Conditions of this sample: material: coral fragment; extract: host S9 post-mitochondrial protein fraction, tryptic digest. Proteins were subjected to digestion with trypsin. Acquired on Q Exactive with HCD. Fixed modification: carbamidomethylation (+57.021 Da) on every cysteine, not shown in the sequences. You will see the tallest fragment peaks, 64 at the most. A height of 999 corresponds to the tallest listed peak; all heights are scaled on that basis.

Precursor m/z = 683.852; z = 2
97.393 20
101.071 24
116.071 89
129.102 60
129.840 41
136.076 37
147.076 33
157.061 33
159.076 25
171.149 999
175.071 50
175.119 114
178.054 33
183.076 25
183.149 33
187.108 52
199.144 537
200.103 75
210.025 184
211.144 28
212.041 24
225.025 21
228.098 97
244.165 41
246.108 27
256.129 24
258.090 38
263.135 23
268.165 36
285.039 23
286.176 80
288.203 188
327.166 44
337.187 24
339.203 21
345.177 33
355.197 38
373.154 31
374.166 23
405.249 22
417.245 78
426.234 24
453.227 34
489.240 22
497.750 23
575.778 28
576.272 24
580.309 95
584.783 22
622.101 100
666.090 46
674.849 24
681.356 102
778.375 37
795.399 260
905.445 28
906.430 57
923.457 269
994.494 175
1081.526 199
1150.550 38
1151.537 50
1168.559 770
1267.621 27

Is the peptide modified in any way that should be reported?
No, none.

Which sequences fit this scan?
VVSSAQNTYELR
P(correct): 0.99

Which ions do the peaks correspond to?
101.071 Imm-Q
136.076 Imm-Y
147.076 int SS-28
157.061 int SS-18
159.076 int SA
171.149 a(2)
175.071 int SS
175.119 y(1)
187.108 int VS
199.144 b(2)
200.103 int AQ
228.098 int SSA-18
246.108 int SSA
268.165 b(3)-18
286.176 b(3)
288.203 y(2)
345.177 int VSSA
355.197 b(4)-18
374.166 int SSAQ
417.245 y(3)
426.234 b(5)-18
453.227 y(7)-18^2
489.240 y(8)-17^2
497.750 y(8)^2
575.778 y(10)-18^2
576.272 y(10)-17^2
580.309 y(4)
584.783 y(10)^2
674.849 p-18^2
681.356 y(5)
778.375 y(6)-17
795.399 y(6)
905.445 y(7)-18
906.430 y(7)-17
923.457 y(7)
994.494 y(8)
1081.526 y(9)
1150.550 y(10)-18
1151.537 y(10)-17
1168.559 y(10)
1267.621 y(11)